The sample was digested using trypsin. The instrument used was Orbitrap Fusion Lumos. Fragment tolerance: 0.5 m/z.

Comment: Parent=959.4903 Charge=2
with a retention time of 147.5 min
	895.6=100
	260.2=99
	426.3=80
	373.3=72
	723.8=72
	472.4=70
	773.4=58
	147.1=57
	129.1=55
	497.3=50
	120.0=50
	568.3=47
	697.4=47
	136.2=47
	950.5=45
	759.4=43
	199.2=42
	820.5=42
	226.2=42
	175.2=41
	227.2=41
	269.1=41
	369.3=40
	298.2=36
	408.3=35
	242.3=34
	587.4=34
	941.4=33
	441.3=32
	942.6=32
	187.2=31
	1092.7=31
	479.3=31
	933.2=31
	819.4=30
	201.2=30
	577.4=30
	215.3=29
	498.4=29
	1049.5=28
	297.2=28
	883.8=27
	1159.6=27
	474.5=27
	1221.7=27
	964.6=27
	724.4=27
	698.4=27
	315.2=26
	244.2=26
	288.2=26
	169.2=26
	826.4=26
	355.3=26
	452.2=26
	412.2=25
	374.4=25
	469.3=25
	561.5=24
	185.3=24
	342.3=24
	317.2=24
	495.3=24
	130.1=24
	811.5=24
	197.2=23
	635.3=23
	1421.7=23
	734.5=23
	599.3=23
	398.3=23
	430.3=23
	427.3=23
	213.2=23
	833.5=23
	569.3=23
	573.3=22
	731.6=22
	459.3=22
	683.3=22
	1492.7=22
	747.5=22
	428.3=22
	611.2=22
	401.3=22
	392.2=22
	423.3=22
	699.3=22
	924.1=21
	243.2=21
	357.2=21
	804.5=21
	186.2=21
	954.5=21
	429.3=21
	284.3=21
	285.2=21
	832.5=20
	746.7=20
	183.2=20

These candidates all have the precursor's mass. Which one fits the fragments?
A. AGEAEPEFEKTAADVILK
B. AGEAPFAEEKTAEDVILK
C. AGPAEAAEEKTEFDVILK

AGPAEAAEEKTEFDVILK, listed as C. Number of matched b and y ions: 11 for A, 14 for B and 27 for C.

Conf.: confident
Ion assignments: 120.0 = imm(F) | 129.1 = b2 | 147.1 = y1 | 226.2 = b3 | 242.3 = y2-H2O | 260.2 = y2 | 297.2 = b4 | 355.3 = y3-H2O | 373.3 = y3 | 374.4 = y3 iso1 | 398.3 = a5 | 408.3 = b5-H2O | 426.3 = b5 | 427.3 = b5 iso1 | 469.3 = a6 | 472.4 = y4 | 479.3 = b6-H2O | 497.3 = b6 | 568.3 = b7 | 569.3 = b7 iso1 | 587.4 = y5 | 697.4 = b8 | 698.4 = b8 iso1 | 734.5 = y6 | 773.4 = b15++ | 811.5 = y14++ | 826.4 = b9 | 895.6 = y16++ | 924.1 = y17++ | 950.5 = precursor-H2O++ | 954.5 = b10 | 964.6 = y8 | 1092.7 = y9 | 1221.7 = y10 | 1492.7 = y13